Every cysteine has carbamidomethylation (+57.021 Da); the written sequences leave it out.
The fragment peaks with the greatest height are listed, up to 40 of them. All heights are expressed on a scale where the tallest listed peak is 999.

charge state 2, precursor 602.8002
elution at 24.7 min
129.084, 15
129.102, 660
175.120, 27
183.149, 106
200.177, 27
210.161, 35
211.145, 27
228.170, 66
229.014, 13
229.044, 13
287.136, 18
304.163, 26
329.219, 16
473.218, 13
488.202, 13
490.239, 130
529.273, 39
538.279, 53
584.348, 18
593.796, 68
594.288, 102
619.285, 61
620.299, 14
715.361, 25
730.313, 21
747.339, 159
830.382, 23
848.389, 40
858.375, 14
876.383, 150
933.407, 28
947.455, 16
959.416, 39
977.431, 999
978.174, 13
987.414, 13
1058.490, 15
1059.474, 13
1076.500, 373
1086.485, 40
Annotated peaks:
* 304.163 = y2 +RE
* 490.239 = y3 +W
* 619.285 = y4 +E
* 747.339 = y5 +Q
* 876.383 = y6 +E
* 977.431 = y7 +T
* 1076.500 = y8 +V
* 228.170 = b2 +KV
* 329.219 = b3 +T
* 715.361 = b6 +EQE
* 529.273 = b8++ +WR
* 287.136 = y2-NH3
* 473.218 = y3-NH3
* 730.313 = y5-NH3
* 858.375 = y6-H2O
* 959.416 = y7-H2O
* 1058.490 = y8-H2O
* 1059.474 = y8-NH3
* 210.161 = b2-H2O
* 211.145 = b2-NH3
* 200.177 = a2
* 593.796 = parent-H2O++
* 594.288 = parent-NH3++
Peptide: KVTEQEWRE
Posterior probability: 99%
Elemental formula: C52H81N15O18; Bonds covered: 8 of 8; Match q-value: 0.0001; Protein match: Clathrin light chain B (CLTB, P09497)

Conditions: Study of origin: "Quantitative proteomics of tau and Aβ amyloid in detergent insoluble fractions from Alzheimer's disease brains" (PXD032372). Organism: Homo sapiens. Sample details: material: frontal cortex; clinical group: Alzheimer's disease. Protease: Lys-N. The instrument in this experiment was Orbitrap Eclipse; ions were fragmented by HCD.